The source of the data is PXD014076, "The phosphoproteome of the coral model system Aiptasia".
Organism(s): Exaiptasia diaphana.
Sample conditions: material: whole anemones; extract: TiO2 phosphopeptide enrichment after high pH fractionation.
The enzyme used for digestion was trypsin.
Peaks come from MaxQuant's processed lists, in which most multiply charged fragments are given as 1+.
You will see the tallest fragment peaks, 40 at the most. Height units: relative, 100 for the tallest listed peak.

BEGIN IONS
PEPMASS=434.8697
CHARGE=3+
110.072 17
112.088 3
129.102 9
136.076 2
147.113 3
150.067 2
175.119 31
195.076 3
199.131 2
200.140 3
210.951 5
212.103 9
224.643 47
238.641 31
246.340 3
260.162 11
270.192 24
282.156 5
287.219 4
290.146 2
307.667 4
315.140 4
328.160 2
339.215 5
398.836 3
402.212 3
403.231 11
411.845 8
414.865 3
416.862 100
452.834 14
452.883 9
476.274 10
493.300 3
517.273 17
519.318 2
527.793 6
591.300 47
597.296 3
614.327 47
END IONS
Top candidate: RLS[Phospho]HDPNLDR
Posterior probability: 0.99
Close rivals: nothing close
Elemental formula: C50H84N19O20P
Precursor mass error: -0.4 ppm
Backbone bonds with an ion: 6 of 9
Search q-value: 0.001
Precursor neutral mass: 1301.587 Da
Order taken from the database: R1-L2, S3-D5
Annotated peaks: 110.072 -> H immonium | 112.088 -> R-NH3 immonium | 175.119 -> y1 | 212.103 -> int(PN) | 238.641 -> b4-H3PO4 2+ | 270.192 -> b2 | 290.146 -> y2 | 307.667 -> y5 2+ | 339.215 -> b3-H3PO4 | 402.212 -> precursor-H3PO4 3+ | 403.231 -> y3 | 476.274 -> b4-H3PO4 | 517.273 -> y4 | 591.300 -> b5-H3PO4 | 597.296 -> y5-NH3 | 614.327 -> y5